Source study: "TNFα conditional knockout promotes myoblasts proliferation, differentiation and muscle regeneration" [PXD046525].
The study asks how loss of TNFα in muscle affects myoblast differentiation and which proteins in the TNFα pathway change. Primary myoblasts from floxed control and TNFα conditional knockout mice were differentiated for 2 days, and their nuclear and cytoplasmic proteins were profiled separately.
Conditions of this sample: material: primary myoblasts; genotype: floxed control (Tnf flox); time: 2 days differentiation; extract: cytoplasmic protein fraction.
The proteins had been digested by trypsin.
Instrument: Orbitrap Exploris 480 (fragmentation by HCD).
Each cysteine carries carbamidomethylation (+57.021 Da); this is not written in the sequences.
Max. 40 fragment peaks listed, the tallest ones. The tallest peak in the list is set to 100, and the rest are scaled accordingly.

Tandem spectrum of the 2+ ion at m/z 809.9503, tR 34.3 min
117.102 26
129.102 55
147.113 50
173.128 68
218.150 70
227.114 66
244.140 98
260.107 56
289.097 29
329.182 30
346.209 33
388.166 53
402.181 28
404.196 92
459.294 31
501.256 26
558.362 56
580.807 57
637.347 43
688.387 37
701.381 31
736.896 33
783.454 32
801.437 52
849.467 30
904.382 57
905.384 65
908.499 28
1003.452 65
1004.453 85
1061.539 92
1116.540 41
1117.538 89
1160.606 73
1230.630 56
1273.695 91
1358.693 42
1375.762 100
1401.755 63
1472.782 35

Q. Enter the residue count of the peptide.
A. Residue count: 15.

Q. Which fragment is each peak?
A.
* 129.10 = y1-H2O
* 147.11 = y1
* 218.15 = y2
* 227.11 = b2-NH3
* 244.14 = b2
* 329.18 = y3-NH3
* 346.21 = y3
* 459.29 = y4
* 558.36 = y5
* 580.81 = b11^2+
* 637.35 = b12^2+
* 688.39 = y13^2+
* 701.38 = b13^2+
* 736.90 = b14^2+
* 801.44 = precursor-NH3^2+
* 849.47 = b8
* 1061.54 = b10
* 1160.61 = b11
* 1273.70 = b12
* 1375.76 = y13
* 1401.76 = b13
* 1472.78 = b14

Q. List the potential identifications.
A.
1) SRPPPINSPDVLQAK	high
Probably co-isolated: VCQLLVNEQEPCK, charge 2, m/z 808.90; its peaks: b2 260.11, b3 388.17, y3 404.20, y7 904.38, y8 1003.45, y9 1116.54